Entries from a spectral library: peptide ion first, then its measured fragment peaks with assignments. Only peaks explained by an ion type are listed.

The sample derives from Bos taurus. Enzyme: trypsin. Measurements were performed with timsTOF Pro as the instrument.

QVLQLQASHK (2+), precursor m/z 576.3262
924.518  832 = y8;
811.429  215 = y7;
683.380  778 = y6;
665.370  154 = y6-H2O;
570.294  999 = y5;
567.317  572 = prec-H2O 2+;
564.343  93 = b5-H2O;
553.267  103 = y5-NH3;
452.247  229 = b4-NH3;
442.236  398 = y4;
424.220  142 = y4-H2O;
397.707  97 = y7-NH3 2+;
353.194  123 = y3-H2O;
341.219  257 = b3;
323.205  113 = b3-H2O;
242.148  104 = internal LQ;
228.136  213 = b2
Estimated probability: 99%

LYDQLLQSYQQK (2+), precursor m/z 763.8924
1250.633  258 = y10;
1232.606  90 = y10-H2O;
1007.538  261 = y8;
894.457  999 = y7;
877.436  102 = y7-NH3;
874.466  105 = b7;
781.375  736 = y6;
746.395  134 = b6;
718.405  63 = a6;
707.347  58 = y11 2+;
698.820  56 = y11-NH3 2+;
653.319  531 = y5;
633.314  299 = b5;
616.290  117 = b5-NH3;
605.321  125 = a5;
566.289  175 = y4;
520.237  205 = b4;
503.210  134 = b4-NH3;
407.153  117 = internal YDQ;
403.223  108 = y3;
392.178  56 = b3;
386.200  55 = y3-NH3;
385.217  94 = y3-H2O;
357.173  62 = internal DQL;
249.161  79 = a2
Estimated probability: 99%

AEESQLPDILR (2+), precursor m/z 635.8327
1070.573  120 = y9;
1052.567  57 = y9-H2O;
941.536  247 = y8;
924.504  99 = y8-NH3;
870.367  65 = b8;
855.509  120 = y7 13C;
854.498  117 = y7;
726.444  257 = y6;
658.299  55 = b6;
613.361  999 = y5;
516.309  71 = y4;
401.282  161 = y3
Estimated probability: 99%

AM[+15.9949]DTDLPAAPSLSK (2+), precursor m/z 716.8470
1214.602  105 = y12;
1099.573  40 = y11;
998.543  138 = y10;
883.526  51 = y9;
770.434  999 = y8;
685.354  71 = prec-CH4SO 2+ 13C;
684.850  52 = prec-CH4SO 2+;
663.261  168 = b6;
635.267  155 = a6;
602.339  42 = y6;
599.259  82 = b6-CH4SO;
531.308  323 = y5;
435.152  62 = b4;
434.261  51 = y4;
334.100  105 = b3
Estimated probability: 99%